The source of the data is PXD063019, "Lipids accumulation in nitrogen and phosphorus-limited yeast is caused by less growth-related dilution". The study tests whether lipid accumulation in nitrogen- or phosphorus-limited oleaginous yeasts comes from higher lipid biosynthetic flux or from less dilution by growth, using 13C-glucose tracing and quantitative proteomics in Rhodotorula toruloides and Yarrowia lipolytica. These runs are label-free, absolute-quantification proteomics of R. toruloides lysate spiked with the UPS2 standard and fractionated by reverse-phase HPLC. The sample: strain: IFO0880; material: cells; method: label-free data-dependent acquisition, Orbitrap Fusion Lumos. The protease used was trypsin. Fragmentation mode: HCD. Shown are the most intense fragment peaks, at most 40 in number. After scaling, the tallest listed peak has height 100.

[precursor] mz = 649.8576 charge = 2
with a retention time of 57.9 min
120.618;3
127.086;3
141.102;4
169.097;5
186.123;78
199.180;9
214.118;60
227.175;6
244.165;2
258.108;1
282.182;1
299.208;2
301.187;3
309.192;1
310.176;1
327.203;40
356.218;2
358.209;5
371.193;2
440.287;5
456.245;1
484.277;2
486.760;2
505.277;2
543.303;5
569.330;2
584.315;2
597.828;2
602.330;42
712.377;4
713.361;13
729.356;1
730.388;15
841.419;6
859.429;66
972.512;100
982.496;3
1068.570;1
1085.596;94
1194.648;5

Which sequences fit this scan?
{"NVIIEQPFGGPK": "99%"}

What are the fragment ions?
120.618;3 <unknown>
127.086;3 <unknown>
141.102;4 <unknown>
169.097;5 <unknown>
186.123;78 <a2>
199.180;9 <int(II-CO)>
214.118;60 <b2>
227.175;6 <int(II)>
244.165;2 <y2>
258.108;1 <int(EQ)>
282.182;1 <unknown>
299.208;2 <a3>
301.187;3 <y3>
309.192;1 <b3-H2O>
310.176;1 <b3-NH3>
327.203;40 <b3>
356.218;2 <int(IIE)>
358.209;5 <y4>
371.193;2 <int(IEQ)>
440.287;5 <b4>
456.245;1 <unknown>
484.277;2 <int(IIEQ)>
486.760;2 <y9^2>
505.277;2 <y5>
543.303;5 <y10^2>
569.330;2 <b5>
584.315;2 <unknown>
597.828;2 <unknown>
602.330;42 <y6>
712.377;4 <unknown>
713.361;13 <y7-NH3>
729.356;1 <unknown>
730.388;15 <y7>
841.419;6 <y8-H2O>
859.429;66 <y8>
972.512;100 <y9>
982.496;3 <unknown>
1068.570;1 <y10-NH3>
1085.596;94 <y10>
1194.648;5 <unknown>

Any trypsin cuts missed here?
None were missed.